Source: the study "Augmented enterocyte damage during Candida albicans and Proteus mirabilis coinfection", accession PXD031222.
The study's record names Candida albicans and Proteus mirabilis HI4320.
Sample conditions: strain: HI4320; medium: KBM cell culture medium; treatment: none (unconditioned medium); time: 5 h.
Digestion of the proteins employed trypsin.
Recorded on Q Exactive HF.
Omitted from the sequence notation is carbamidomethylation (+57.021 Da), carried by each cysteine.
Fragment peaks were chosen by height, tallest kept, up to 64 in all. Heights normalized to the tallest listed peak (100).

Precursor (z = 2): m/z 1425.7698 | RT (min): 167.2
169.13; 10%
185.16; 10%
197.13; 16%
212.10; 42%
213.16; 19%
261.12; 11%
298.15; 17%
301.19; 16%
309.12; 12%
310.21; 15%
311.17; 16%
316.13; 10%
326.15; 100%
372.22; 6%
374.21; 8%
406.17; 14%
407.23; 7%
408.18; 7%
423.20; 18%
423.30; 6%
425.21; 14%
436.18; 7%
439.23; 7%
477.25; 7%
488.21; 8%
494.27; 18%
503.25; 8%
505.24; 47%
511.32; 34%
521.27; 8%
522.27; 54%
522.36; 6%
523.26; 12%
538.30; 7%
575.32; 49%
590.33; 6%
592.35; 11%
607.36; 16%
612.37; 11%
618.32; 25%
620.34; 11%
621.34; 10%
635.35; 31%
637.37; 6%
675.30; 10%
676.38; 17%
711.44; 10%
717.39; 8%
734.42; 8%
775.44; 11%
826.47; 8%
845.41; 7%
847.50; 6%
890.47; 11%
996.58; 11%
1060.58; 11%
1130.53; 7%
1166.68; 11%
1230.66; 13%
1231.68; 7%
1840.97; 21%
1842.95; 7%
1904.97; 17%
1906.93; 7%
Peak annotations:
y3	407.23
y5	575.32
y6	676.38
y7	775.44
y8	890.47
y10	1060.58
y12	1230.66
y18	1904.97
b2	213.16
b6	637.37
b7	734.42
y5-CH4SO	511.32
y6-CH4SO	612.37
y7-CH4SO	711.44
y8-CH4SO	826.47
y10-CH4SO	996.58
y12-CH4SO	1166.68
y18-CH4SO	1840.97
b6-NH3	620.34
b7-NH3	717.39
a2	185.16
internal PVI	310.21
internal VPN	311.17
internal PAM[Oxidation]	316.13
internal PNN	326.15
internal IPY	374.21
internal PNNP	423.20
internal VPNN	425.21
internal PYIE	503.25
internal PNNPV	522.27
internal PNNPVI	635.35
internal PYIEGD	675.30
Peptide: LVVPNNPVIPYIEGDGIGIDVTPAM[Oxidation]LK 90%
PTMs: oxidation on M25
Formula: C130H212N30O39S
Monoisotopic mass: 2849.5249 Da
Mass error: +0.1 ppm
Intensity explained: 60%
Source protein: Isocitrate dehydrogenase [NADP] (icd, B4EVG5)
Protein positions: 22-48
Protein's organism: Proteus mirabilis
Precursor neutral mass: 2849.525 Da
Order not fixed by the main ion series: L1-V2, V3-N6, V8-I9, P10-D15, G16-I17, G18-I19, P23-A24, M25-K27